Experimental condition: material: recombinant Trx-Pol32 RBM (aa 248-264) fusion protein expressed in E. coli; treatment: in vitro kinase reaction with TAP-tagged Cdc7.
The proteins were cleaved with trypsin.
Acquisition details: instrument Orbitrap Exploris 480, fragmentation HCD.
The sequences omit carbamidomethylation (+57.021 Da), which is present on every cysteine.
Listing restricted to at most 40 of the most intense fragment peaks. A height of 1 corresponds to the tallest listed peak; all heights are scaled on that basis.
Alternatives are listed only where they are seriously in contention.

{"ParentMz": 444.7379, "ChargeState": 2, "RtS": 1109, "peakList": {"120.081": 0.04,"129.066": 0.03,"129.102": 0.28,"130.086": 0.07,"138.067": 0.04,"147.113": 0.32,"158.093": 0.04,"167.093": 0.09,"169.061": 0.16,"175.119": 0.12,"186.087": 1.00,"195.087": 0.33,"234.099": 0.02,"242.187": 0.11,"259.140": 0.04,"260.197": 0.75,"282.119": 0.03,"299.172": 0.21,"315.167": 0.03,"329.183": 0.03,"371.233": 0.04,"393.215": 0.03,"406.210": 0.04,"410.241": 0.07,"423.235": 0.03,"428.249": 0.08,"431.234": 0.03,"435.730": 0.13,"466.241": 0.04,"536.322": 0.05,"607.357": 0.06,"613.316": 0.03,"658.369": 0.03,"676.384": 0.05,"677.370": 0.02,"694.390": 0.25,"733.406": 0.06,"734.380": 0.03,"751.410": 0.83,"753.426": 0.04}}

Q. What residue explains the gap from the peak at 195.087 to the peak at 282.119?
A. The peaks are 87.032 apart, matching serine (S) with residue mass 87.032.

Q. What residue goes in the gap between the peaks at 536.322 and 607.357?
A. The gap equals 71.035 and corresponds to alanine (A), which has a residue mass of 71.037.

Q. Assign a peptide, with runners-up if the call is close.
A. HGSALFTR 0.99

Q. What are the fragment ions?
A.
120.081,immonium F
158.093,y1-17
167.093,a2
175.119,y1
195.087,b2
259.140,y2-17
282.119,b3
329.183,int GSAL
406.210,y3-17
423.235,y3
435.730,precursor-18^2+
466.241,b5
536.322,y4
607.357,y5
613.316,b6
676.384,y6-18
677.370,y6-17
694.390,y6
733.406,y7-18
734.380,y7-17
751.410,y7

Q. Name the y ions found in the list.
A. y1, y3, y4, y5, y6 and y7.